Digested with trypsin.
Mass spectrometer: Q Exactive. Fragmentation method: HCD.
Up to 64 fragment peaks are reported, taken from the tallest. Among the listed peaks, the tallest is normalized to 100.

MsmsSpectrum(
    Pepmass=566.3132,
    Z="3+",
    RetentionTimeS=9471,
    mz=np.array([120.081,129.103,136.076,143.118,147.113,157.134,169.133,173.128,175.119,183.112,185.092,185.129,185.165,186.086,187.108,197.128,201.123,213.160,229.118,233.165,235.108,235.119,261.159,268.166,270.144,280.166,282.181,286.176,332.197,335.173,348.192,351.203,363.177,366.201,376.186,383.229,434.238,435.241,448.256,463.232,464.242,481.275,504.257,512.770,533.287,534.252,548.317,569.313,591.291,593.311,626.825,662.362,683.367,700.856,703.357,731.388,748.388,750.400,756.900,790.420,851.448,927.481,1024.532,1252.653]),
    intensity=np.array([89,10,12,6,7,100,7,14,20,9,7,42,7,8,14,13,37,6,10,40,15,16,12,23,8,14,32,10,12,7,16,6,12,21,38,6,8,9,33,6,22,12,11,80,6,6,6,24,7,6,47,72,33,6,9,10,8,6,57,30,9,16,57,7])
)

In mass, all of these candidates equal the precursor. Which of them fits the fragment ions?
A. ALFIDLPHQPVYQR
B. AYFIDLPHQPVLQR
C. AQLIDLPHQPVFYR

ALFIDLPHQPVYQR, labeled A. The b and y ions that match come to 14 for A, 2 for B and 1 for C.

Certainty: firm
Annotated peaks:
| m/z | ion |
|---|---|
| 157.134 | a2 |
| 120.081 | imm(F) |
| 512.770 | y8 2+ |
| 662.362 | y5 |
| 1024.532 | y8 |
| 756.900 | y12 2+ |
| 626.825 | y10 2+ |
| 185.129 | b2 |
| 233.165 | int LF-CO |
| 376.186 | int FID |
| 201.123 | int ID-CO |
| 683.367 | y11 2+ |
| 790.420 | y6 |
| 569.313 | y9 2+ |
| 464.242 | y7 2+ |
| 175.119 | y1 |
| 235.119 | int PH |
| 927.481 | y7 |
| 197.128 | int PV |
| 261.159 | int LF |
| 332.197 | b3 |
| 363.177 | int PHQ |
| 136.076 | imm(Y) |
| 504.257 | y8-NH3 2+ |
| 229.118 | int ID |
| 748.388 | y12-NH3 2+ |
| 1252.653 | y10 |
| 169.133 | int PV-CO |
| 463.232 | int DLPH |